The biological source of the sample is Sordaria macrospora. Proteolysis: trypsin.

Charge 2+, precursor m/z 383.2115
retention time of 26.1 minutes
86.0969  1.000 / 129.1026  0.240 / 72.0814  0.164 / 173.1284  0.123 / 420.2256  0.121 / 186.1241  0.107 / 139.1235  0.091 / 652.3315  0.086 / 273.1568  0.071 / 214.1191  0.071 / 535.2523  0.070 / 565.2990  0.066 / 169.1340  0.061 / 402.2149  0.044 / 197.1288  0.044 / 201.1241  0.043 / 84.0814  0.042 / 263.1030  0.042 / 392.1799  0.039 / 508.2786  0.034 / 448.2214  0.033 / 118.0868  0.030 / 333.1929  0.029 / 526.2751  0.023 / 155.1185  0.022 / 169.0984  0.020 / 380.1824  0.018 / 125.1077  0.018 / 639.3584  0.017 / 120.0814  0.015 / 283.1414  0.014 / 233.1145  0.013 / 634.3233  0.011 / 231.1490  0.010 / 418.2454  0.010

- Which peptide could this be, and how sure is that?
  LSGKFDV
Estimated confidence: 99%

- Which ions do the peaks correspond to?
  [(72.0814, "immonium V"), (84.0814, "immonium K-NH3"), (86.0969, "immonium L/I"), (118.0868, "y1"), (120.0814, "immonium F"), (173.1284, "a2"), (186.1241, "internal GK"), (201.1241, "b2"), (233.1145, "y2"), (263.1030, "internal FD"), (273.1568, "internal SGK"), (333.1929, "internal GKF"), (380.1824, "y3"), (420.2256, "internal SGKF"), (448.2214, "internal GKFD"), (508.2786, "y4"), (565.2990, "y5"), (634.3233, "y6-H2O"), (652.3315, "y6")]